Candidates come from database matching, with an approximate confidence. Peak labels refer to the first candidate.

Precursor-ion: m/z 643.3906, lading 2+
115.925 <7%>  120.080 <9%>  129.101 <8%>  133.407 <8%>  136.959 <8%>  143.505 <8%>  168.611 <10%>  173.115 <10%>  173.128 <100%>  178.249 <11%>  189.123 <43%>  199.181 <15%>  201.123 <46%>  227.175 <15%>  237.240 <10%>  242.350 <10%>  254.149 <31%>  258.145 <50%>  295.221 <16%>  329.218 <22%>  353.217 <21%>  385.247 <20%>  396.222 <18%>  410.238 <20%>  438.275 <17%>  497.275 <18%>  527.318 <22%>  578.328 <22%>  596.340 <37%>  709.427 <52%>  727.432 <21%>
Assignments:
ion	m/z
a2	173.128
y2	189.123
int(LI-CO)	199.181
b2	201.123
int(LI)	227.175
b3	258.145
y4-H2O	385.247
b5-H2O	410.238
b6-H2O	497.275
b7-H2O	596.340
b8-H2O	709.427
b8	727.432
Suggested sequence: SIGVASVLVGTLIG, 0.80
Observed mass: 1284.767 Da

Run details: Biological source: Staphylococcus aureus. enzyme=trypsin. Mass spectrometer used: Orbitrap Fusion Lumos.